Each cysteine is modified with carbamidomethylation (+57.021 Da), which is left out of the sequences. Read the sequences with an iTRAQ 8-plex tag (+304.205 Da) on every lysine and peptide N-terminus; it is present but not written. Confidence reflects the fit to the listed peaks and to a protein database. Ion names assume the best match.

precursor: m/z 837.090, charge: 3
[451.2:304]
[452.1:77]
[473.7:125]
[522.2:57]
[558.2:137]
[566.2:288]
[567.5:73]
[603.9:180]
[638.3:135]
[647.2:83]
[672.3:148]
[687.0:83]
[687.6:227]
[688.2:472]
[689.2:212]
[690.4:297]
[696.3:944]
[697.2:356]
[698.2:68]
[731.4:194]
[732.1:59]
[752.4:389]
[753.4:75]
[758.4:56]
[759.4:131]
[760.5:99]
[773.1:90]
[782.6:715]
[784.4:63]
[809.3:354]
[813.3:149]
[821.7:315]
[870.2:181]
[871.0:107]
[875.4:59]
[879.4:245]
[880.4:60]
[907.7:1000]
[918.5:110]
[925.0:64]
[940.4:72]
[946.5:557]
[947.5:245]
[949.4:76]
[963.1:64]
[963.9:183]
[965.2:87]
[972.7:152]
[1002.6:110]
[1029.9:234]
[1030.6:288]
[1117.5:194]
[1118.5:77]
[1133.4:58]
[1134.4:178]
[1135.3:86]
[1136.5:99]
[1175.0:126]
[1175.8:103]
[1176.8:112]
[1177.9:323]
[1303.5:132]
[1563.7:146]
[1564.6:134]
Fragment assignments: 451.2 [y1+]; 473.7 [b5++]; 522.2 [b6++]; 566.2 [y2+]; 567.5 [y11+++]; 603.9 [b7++]; 638.3 [b8-H2O++]; 647.2 [b8++]; 696.3 [b3+]; 697.2 [b3+ iso1]; 731.4 [b10-H2O++]; 752.4 [y3+]; 753.4 [y3+ iso1]; 782.6 [y10++]; 809.3 [b4+]; 821.7 [b11++]; 879.4 [b12++]; 907.7 [y12++]; 946.5 [b5+]; 947.5 [b5+ iso1]; 965.2 [y13++]; 972.7 [b13++]; 1029.9 [b14++ or y14++]; 1117.5 [y6+]; 1118.5 [y6+ iso1]; 1303.5 [y8+]; 1563.7 [y10+]; 1564.6 [y10+ iso1]
Interpretation: FEDIHPYSVSYS[Formyl]WDK - moderate, 70%; or FEDIHPYSVS[Formyl]YSWDK - very weak, 20%
Organism: Saccharomyces cerevisiae

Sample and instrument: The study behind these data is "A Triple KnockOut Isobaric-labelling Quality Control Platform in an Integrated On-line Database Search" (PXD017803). The sample was obtained from Saccharomyces cerevisiae. Proteolytic enzyme: trypsin. Fragmentation by CID. Expect fragment mass errors of up to 0.5 m/z.